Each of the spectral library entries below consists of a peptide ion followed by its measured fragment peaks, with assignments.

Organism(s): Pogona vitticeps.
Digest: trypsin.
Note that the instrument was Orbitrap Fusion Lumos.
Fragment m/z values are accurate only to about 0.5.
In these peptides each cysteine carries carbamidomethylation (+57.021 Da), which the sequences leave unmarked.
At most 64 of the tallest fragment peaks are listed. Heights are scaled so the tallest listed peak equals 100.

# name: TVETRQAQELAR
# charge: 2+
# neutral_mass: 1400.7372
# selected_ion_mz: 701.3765
m/z  Rel. Int.  assignment
173.19  15  a2
175.22  21  y1
201.30  9  b2
246.36  13  y2
323.60  16
359.37  16  y3
522.55  11  b9(2+)
537.10  100  y9(2+)
587.44  9  b5
599.86  9
616.44  14  y5
636.62  8
645.56  8
650.90  14  y11(2+)
671.56  11
675.46  8
679.75  93
684.64  15
687.48  15  y6
692.99  66
696.75  72
714.39  8
733.39  10
744.53  8
753.22  8
756.80  10
766.64  8
769.44  7  b7-17
772.59  16
777.94  7
786.51  11  b7
797.45  10
802.25  8
815.53  35  y7
819.56  8
825.83  14
829.67  7
839.21  9
843.34  8
848.45  9
852.46  11
856.58  7
859.02  8
861.50  8
867.33  19
871.63  11
875.74  11
882.63  9
885.75  11
889.72  10
891.68  12
892.29  13
898.67  7
914.49  15  b8
939.86  7
954.55  10  y8-17
1043.57  39  b9
1055.58  20
1139.59  8  b10-17
1156.60  15  b10
1184.60  37
1199.70  12  a11
1227.66  40  b11
1245.66  11
Estimated confidence: 99%

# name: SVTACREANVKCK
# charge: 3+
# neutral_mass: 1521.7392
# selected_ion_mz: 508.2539
m/z  Rel. Int.  assignment
159.07  23  a2
187.14  7  b2
200.18  1
307.20  6  y2
360.40  1
417.78  2
427.36  3
434.24  3
435.32  2
440.51  2
446.45  9  y11(3+)
459.06  2
470.57  4
473.38  2
476.42  5
479.43  2  y12(3+)
482.85  2
490.24  1
492.12  1
493.16  2
496.57  3
499.56  5
502.45  15  precursor-18(3+)
505.34  2
516.50  1
529.43  1
534.45  1
541.33  2
545.67  1
554.55  2
562.26  1
567.48  1
574.45  2
583.01  7  y9(2+)
587.03  2
593.38  2
594.52  2
595.99  7
604.85  3
609.62  2
618.45  17  y10(2+)
623.49  2
626.48  3
632.42  1
642.35  2
644.59  1
647.48  1
649.69  2
650.68  4
660.07  13  y11-18(2+)
669.01  100  y11(2+)
674.02  1
689.46  1
698.80  2
703.33  4
714.12  1
718.49  2  y12(2+)
803.41  2
816.47  5
829.53  1
874.48  2
902.48  5
929.48  1
1030.55  11
Estimated confidence: 99%

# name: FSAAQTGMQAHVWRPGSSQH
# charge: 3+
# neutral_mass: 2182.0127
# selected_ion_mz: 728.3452
m/z  Rel. Int.  assignment
207.23  14  a2
217.17  23  b2-18
288.22  22  b3-18
306.26  11  b3
596.04  18  y10(2+)
597.54  23
612.40  21  y6
621.42  12
626.45  12
630.47  10
636.13  12
644.69  17
650.63  12  y18(3+)
654.36  12
673.68  11
679.62  12  y19(3+)
684.76  10
686.72  12
692.62  10
695.57  19  y12(2+)
703.59  38
706.88  10
711.25  10
714.42  10
720.84  12
758.14  11
761.12  12  y13(2+)
762.47  11
766.62  15
768.39  19  y7
771.57  12
776.65  14
780.62  16
789.64  54  y14(2+)
808.49  12
817.67  16
831.70  18
834.65  12
837.43  13
840.17  100  y15(2+)
844.39  10
851.55  19
855.84  12
866.57  10
886.72  26
895.59  72
899.35  11
904.18  56  y16(2+)
921.69  14
930.72  18
939.72  63  y17(2+)
954.50  40  y8
966.34  26
975.25  52  y18(2+)
979.69  16
1009.73  15
1014.65  14  b19(2+)
1018.76  40  y19(2+)
1044.71  12
1053.63  36  y9
1054.70  11  y9 M+1
1190.60  25  y10
1261.61  15  y11
1405.71  12
Estimated confidence: 99%

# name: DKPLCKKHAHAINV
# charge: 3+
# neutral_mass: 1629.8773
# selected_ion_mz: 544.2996
m/z  Rel. Int.  assignment
184.21  3
198.27  4
209.25  7
215.32  6
226.27  18  b2-18
232.29  11  y2
244.26  7  b2
418.10  5
420.50  4
429.69  5
457.88  4
458.50  6
461.47  3
467.51  17  b12(3+)
473.93  3
486.92  4
490.70  4
496.33  4
499.67  10
500.47  4
505.83  54
511.59  3
522.29  4
522.91  10
529.51  8
531.53  2
535.59  3
538.67  11  precursor-18(3+)
565.15  8
578.90  26
579.63  14
586.49  3
589.57  5  y10(2+)
598.67  3
608.46  7  b10(2+)
617.79  3
622.09  3
626.53  12
627.46  7
629.78  3
636.23  52
643.15  6
644.09  19  b11(2+)
646.03  4  y11(2+)
671.83  5
672.53  3
677.19  3
685.83  24  y12-17(2+) or y12-18(2+)
694.67  100  y12(2+)
700.65  42  b12(2+)
748.72  7
749.60  3
757.74  47  b13(2+)
758.44  19  y13(2+)
761.41  4  y7
766.61  5
835.50  3
889.50  3  y8
946.51  4
972.53  3
1043.57  4
1060.56  3  b9-18
1156.62  7
1270.67  3
Estimated confidence: 99%

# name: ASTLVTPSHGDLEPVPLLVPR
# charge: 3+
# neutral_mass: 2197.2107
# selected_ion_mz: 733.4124
m/z  Rel. Int.  assignment
242.20  16  b3-18
347.92  33  y6(2+)
484.44  20  y4
537.29  16
571.43  19
597.48  17  y5
607.48  16
615.81  17
638.69  22
667.52  15
685.25  24
694.54  100  y6
698.53  18
705.46  18
715.47  18
721.55  20  y13(2+)
726.95  23
737.51  32
754.66  21
765.57  17
776.18  48
793.79  17
799.61  20
806.85  15
810.53  20
813.64  50  y15(2+)
816.64  19
829.54  29
833.40  22
837.34  26
849.66  16
854.59  18
856.36  19
864.23  50  y16(2+)
866.65  16
873.70  15
875.66  19
881.17  16
884.40  21
890.69  61  y8
899.68  32
913.38  28
918.60  18
929.56  17
933.64  22
940.63  21
962.50  17
969.78  28
982.58  19
987.66  15
996.59  26
1004.85  17
1019.71  26  y9
1033.54  22
1036.91  15
1041.45  17
1065.58  18
1072.60  17
1132.64  21  y10
1164.61  37
1304.75  20  y12
1308.69  35  b13
1473.78  15
1504.73  17  b15
Estimated confidence: 99%